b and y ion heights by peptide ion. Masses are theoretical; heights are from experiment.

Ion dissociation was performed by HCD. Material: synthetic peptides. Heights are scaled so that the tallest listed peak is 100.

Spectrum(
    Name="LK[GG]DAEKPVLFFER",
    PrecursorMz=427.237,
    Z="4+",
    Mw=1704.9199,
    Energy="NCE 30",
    mz_values=[175.119,226.119,267.148,299.653,304.162,356.229,400.219,448.745,451.230,454.255,471.256,498.280,518.303,542.293,554.822,598.298,671.336,675.856,711.382,799.431,810.451,907.504,995.552],
    intensity_values=[22,7,5,7,30,9,1,6,100,4,7,25,2,4,8,56,12,4,7,8,2,11,3],
    ann=["y1","y3++","b6+++","y4++","y2","b2","b6++","b7++","y3","y7++","b3","b8++","y8++","b4","b9++","y4","b5","y11++","y5","b6","y6","y7","b8"]
)

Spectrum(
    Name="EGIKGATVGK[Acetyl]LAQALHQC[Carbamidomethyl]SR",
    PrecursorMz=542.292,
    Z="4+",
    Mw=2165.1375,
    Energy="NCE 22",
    mz_values=[344.153,357.510,378.716,395.205,400.695,407.227,436.214,451.907,470.914,492.280,500.243,503.937,535.762,548.822,592.304,657.357,677.356,687.299,705.867,756.425,813.446,983.552],
    intensity_values=[2,1,2,7,1,1,4,7,30,18,12,7,87,8,100,15,20,1,49,12,7,7],
    ann=["y5++","y9+++","b8++","y10+++","y6++","b9++","y7++","y11+++","y12+++","b10++","y8++","y13+++","y9++","b11++","y10++","b7","y11++","y5","y12++","b8","b9","b10"]
)

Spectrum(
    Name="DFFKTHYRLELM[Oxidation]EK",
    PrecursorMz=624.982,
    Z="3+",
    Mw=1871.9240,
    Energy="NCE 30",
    mz_values=[147.113,263.103,410.171,536.275,549.287,617.816,668.340,669.336,725.878,732.387,799.395,805.922,863.917],
    intensity_values=[31,50,6,6,12,31,100,19,12,88,12,81,12],
    ann=["y1","b2","b3","y4","y8++","y9++","y10++","b10++","b11++","y11++","b12++","y12++","b13++"]
)

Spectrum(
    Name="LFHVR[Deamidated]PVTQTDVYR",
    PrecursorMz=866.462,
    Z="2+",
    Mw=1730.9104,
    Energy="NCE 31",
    mz_values=[175.119,398.219,437.251,497.287,552.278,653.325,654.372,736.386,809.920,882.432,1078.553,1235.638,1334.706],
    intensity_values=[9,63,7,27,2,7,5,10,2,4,100,13,8],
    ann=["y1","b3","y3","b4","y4","y5","b5","y12++","y13++","y7","y9","y10","y11"]
)